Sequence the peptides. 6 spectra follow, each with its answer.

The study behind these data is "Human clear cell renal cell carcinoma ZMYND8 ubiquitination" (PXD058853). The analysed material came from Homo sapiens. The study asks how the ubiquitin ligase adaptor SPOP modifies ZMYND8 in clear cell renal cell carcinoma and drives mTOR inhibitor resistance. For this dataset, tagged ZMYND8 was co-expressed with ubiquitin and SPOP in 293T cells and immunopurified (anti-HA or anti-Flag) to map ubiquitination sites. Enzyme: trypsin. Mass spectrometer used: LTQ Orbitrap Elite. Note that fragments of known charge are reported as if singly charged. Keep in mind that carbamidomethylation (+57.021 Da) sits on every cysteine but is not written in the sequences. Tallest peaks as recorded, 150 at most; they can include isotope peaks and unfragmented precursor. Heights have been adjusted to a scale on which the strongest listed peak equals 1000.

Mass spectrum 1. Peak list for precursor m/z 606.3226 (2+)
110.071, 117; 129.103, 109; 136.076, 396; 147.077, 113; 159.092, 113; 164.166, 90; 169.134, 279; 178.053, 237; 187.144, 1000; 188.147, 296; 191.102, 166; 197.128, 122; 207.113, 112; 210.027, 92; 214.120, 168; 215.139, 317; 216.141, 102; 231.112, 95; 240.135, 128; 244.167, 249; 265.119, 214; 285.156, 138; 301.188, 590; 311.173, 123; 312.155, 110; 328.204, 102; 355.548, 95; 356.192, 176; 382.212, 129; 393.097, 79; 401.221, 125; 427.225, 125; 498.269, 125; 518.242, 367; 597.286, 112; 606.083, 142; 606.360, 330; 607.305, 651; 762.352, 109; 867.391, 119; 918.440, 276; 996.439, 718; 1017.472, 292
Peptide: AAAAAAAAAPAAAATA (confidence 90%)
Mods: none
Precursor error: +0.0 ppm
Protein: Signal recognition particle 14 kDa protein (SRP14, P37108)
Order taken from the database: A8-A14, T15-A16
Interpreted peaks:
ion	m/z
y2+	191.102
b3+	214.120
b4+	285.156
b5+	356.192
b6+	427.225
b7+	498.269

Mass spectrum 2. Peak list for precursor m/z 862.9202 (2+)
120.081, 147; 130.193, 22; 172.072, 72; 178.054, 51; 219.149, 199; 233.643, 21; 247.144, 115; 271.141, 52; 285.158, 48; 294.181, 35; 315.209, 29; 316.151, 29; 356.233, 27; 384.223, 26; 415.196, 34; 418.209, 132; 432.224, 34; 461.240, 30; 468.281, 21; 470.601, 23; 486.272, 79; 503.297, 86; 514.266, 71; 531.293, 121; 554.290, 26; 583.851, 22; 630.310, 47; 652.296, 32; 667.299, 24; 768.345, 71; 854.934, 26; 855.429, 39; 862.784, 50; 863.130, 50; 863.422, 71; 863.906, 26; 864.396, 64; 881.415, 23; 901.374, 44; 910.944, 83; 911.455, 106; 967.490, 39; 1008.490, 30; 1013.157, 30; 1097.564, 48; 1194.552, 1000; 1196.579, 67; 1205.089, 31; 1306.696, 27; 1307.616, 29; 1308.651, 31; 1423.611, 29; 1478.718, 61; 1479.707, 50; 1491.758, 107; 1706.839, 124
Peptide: FVGNLPTDITEEDFK (confidence 99%)
Mods: none
Precursor error: -2.7 ppm
Protein: Paraspeckle component 1 (PSPC1, Q8WXF1)
Order taken from the database: F1-V2, G3-N4, P6-D8, E11-D13, F14-K15
Interpreted peaks:
ion	m/z
y2+	294.181
y5+	667.299
y6+	768.345
y7+	881.415
y10+	1194.552
y11+	1307.616
y13+	1478.718
b2+	247.144
b4+	418.209
b5+	531.293
b5-NH3+	514.266
a2+	219.149
a5+	503.297
int GN	172.072
int VGN	271.141
int GNL	285.158
int VGNL	384.223
Imm-F	120.081

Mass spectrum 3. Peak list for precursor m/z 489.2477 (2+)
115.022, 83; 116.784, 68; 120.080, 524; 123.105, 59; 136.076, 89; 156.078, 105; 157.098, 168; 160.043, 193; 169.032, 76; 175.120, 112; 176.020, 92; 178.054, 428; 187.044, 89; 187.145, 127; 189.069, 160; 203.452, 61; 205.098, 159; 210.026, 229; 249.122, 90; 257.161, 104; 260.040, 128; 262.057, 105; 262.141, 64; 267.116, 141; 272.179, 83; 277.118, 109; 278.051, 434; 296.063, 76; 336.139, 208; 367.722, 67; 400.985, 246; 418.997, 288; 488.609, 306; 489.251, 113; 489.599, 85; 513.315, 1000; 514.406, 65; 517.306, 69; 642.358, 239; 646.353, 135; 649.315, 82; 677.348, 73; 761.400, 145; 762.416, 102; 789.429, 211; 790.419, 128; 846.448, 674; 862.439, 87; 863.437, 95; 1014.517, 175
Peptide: MGFEPQIR (confidence 99%)
Mods: none
Precursor error: +0.8 ppm
Order taken from the database: P5-I7
Interpreted peaks:
ion	m/z
y1+	175.120
y4+	513.315
y4++	257.161
y5+	642.358
y6+	789.429
y7+	846.448
b2+	189.069
b3+	336.139
precursor++	489.251
Imm-F	120.080

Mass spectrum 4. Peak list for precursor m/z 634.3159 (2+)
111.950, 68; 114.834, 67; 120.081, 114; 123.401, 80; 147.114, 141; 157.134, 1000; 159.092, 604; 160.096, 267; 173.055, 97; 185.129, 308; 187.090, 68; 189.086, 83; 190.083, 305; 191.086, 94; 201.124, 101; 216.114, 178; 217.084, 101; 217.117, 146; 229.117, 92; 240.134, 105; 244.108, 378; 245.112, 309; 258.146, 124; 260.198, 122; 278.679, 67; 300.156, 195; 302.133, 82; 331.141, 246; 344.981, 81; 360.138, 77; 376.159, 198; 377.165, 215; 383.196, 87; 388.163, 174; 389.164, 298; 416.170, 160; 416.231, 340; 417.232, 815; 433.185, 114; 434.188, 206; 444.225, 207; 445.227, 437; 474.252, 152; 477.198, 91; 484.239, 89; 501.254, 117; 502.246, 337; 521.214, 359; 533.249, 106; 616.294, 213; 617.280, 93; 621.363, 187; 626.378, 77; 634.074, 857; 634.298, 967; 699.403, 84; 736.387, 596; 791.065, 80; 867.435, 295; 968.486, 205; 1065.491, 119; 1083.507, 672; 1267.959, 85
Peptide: ALDTMN[Deamidated]FDVIK (confidence 99%)
Mods: deamidation on N6
Precursor error: +0.5 ppm
Order taken from the database: A1-L2, F7-V9
Interpreted peaks:
ion	m/z
y1+	147.114
y2+	260.198
y5+	621.363
y6+	736.387
y7+	867.435
y8+	968.486
y9+	1083.507
b2+	185.129
b3+	300.156
y9-H2O+	1065.491
y9-H2O++	533.249
b4-H2O+	383.196
a2+	157.134
int N[Deamidated]FDV	477.198
Imm-F	120.081

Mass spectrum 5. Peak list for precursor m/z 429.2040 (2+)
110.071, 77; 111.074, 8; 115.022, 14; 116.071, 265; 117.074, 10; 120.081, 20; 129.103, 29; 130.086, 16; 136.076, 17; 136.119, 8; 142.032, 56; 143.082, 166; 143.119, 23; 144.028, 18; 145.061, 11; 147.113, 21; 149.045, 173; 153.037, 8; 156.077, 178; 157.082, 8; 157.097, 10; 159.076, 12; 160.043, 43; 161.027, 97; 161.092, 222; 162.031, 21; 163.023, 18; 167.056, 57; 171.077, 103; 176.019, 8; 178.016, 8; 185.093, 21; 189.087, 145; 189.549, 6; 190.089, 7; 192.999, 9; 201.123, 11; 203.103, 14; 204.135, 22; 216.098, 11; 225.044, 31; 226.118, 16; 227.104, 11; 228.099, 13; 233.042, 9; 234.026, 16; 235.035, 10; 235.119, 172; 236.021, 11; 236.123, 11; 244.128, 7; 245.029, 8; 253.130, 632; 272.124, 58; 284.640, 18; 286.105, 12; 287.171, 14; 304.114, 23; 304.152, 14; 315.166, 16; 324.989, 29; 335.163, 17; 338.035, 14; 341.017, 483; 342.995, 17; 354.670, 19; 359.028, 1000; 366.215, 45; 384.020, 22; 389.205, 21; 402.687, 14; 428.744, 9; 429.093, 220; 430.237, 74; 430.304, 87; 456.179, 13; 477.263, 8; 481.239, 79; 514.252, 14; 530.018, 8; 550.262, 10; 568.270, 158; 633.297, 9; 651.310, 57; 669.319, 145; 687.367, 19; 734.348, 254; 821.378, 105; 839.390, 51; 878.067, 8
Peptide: STTSDIPH (confidence 99%)
Mods: none
Precursor error: +0.9 ppm
Protein: Protein FAM98B (FAM98B, Q52LJ0)
Order taken from the database: S1-T2
Interpreted peaks:
ion	m/z
y1+	156.077
y2+	253.130
y3+	366.215
y4+	481.239
y5+	568.270
y5++	284.640
y6+	669.319
y6++	335.163
b2+	189.087
y2-H2O+	235.119
y5-H2O+	550.262
y6-H2O+	651.310
b2-H2O+	171.077
b3-H2O+	272.124
a2+	161.092
int TSD-H2O	286.105
int TSD	304.114
Imm-H	110.071
Imm-H M+1	111.074
y1+ M+1	157.082
b2+ M+1	190.089
y2-H2O+ M+1	236.123

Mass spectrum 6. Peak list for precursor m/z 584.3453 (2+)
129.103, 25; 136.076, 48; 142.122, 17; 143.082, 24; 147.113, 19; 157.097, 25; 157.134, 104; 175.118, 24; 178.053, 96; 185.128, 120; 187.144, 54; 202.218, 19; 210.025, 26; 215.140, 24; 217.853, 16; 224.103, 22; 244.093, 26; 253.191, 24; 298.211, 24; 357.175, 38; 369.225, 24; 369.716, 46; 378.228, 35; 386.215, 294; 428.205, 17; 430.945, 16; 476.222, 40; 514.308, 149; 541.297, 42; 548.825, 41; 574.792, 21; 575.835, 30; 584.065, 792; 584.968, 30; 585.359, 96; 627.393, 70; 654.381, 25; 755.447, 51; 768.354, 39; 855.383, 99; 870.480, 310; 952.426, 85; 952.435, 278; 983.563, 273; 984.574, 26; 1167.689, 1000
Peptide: ALIDQLKPGGR (confidence 99%)
Mods: none
Precursor error: -0.9 ppm
Protein: Protein-L-isoaspartate(D-aspartate) O-methyltransferase (PCMT1, P22061)
Order taken from the database: P8-G10
Interpreted peaks:
ion	m/z
y1+	175.118
y4+	386.215
y5+	514.308
y6+	627.393
y7+	755.447
y7++	378.228
y8+	870.480
y9+	983.563
y10++	548.825
b2+	185.128
b3+	298.211
b5+	541.297
b6+	654.381
y7-NH3++	369.716
a2+	157.134
precursor-NH3++	575.835
precursor+	1167.689
int DQ	244.093
int IDQ	357.175
y9+ M+1	984.574